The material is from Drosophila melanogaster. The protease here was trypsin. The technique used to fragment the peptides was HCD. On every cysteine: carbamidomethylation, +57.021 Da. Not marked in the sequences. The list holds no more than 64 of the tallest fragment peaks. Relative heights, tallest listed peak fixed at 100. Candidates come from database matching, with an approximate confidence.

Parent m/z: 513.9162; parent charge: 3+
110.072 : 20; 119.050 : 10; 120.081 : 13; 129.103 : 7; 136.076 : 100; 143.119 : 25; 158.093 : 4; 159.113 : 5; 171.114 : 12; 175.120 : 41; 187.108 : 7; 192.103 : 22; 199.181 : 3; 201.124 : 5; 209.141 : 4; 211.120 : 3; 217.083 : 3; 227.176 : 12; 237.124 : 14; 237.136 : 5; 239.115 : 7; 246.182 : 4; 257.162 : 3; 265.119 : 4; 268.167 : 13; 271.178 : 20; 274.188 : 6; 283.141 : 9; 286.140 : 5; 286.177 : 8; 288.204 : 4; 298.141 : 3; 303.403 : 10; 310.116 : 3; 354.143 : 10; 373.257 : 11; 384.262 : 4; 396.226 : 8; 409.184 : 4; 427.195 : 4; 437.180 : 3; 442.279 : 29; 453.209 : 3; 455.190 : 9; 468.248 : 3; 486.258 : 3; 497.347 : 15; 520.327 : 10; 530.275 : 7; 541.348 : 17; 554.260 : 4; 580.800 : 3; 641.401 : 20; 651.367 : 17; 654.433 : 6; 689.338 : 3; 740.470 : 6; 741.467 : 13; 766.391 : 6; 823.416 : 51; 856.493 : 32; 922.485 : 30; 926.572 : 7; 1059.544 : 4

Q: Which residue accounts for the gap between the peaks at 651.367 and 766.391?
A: Delta = 115.024; match: aspartate (D) (residue mass 115.027).

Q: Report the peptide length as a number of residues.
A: A total of 13 residues.

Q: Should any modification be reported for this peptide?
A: No modification to report.

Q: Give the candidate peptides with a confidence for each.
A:
  YTDTHVGDMFVVR (very strong, 99%)

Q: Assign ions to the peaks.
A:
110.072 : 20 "H immonium"; 119.050 : 10 "?"; 120.081 : 13 "F immonium"; 129.103 : 7 "?"; 136.076 : 100 "Y immonium"; 143.119 : 25 "?"; 158.093 : 4 "y1-NH3"; 159.113 : 5 "?"; 171.114 : 12 "?"; 175.120 : 41 "y1"; 187.108 : 7 "?"; 192.103 : 22 "?"; 199.181 : 3 "?"; 201.124 : 5 "?"; 209.141 : 4 "internal HV-CO"; 211.120 : 3 "internal TH-CO"; 217.083 : 3 "internal TD"; 227.176 : 12 "?"; 237.124 : 14 "a2"; 237.136 : 5 "internal HV"; 239.115 : 7 "internal TH"; 246.182 : 4 "?"; 257.162 : 3 "y2-NH3"; 265.119 : 4 "b2"; 268.167 : 13 "?"; 271.178 : 20 "?"; 274.188 : 6 "y2"; 283.141 : 9 "?"; 286.140 : 5 "?"; 286.177 : 8 "?"; 288.204 : 4 "?"; 298.141 : 3 "?"; 303.403 : 10 "?"; 310.116 : 3 "?"; 354.143 : 10 "internal DTH"; 373.257 : 11 "y3"; 384.262 : 4 "?"; 396.226 : 8 "?"; 409.184 : 4 "internal HVGD"; 427.195 : 4 "?"; 437.180 : 3 "?"; 442.279 : 29 "?"; 453.209 : 3 "internal DTHV"; 455.190 : 9 "internal TDTH"; 468.248 : 3 "?"; 486.258 : 3 "?"; 497.347 : 15 "?"; 520.327 : 10 "y4"; 530.275 : 7 "y9(2+)"; 541.348 : 17 "?"; 554.260 : 4 "?"; 580.800 : 3 "y10(2+)"; 641.401 : 20 "?"; 651.367 : 17 "y5"; 654.433 : 6 "?"; 689.338 : 3 "?"; 740.470 : 6 "?"; 741.467 : 13 "?"; 766.391 : 6 "y6"; 823.416 : 51 "y7"; 856.493 : 32 "?"; 922.485 : 30 "y8"; 926.572 : 7 "?"; 1059.544 : 4 "y9"
Further peaks fit a co-eluting peptide: AVDSLVPIGR [z=2] - b2 171.114, b3 286.140, y4 442.279, b5 486.258, y5 541.348, y6 654.433, y7 741.467, y8 856.493